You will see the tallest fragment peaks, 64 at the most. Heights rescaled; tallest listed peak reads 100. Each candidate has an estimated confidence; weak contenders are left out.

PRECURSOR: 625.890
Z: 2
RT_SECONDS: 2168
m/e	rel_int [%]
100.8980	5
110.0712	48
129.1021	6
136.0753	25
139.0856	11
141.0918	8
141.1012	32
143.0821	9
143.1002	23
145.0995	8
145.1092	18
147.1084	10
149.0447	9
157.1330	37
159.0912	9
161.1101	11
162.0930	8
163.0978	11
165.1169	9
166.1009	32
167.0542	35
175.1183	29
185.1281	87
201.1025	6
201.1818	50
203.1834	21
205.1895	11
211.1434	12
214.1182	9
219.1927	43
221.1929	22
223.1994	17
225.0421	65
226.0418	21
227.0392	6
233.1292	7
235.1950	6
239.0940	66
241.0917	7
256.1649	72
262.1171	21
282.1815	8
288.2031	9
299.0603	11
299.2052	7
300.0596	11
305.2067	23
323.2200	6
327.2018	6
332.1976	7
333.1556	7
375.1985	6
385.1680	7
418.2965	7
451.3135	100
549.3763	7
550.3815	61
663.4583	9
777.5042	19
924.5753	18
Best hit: LAAAFNLVK[iTRAQ8plex]
Probability correct: 99%
Formula: C52[13C]7H99N14[15N]O14 | Calculated mass: 1249.7701 Da | Cleavages seen: 7 of 8 | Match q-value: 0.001 | Measured neutral mass: 1249.765 Da
Assignments: {"a(2)": 157.1330, "b(2)": 185.1281, "int AAA": 214.1182, "b(3)": 256.1649, "a(4)": 299.2052, "b(4)": 327.2018, "int AFN": 333.1556, "int FNL": 375.1985, "y(1)": 451.3135, "y(2)": 550.3815, "y(3)": 663.4583, "y(4)": 777.5042, "y(5)": 924.5753}

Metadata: The analysed material came from Ctenopharyngodon idella. Grass carp were immunised with a targeted-epitope gene vaccine against Vibrio mimicus and the host proteome was compared with a control using iTRAQ labelling. The samples were the same as those used for RNA sequencing. Digested with trypsin. Spectra were acquired on Q Exactive.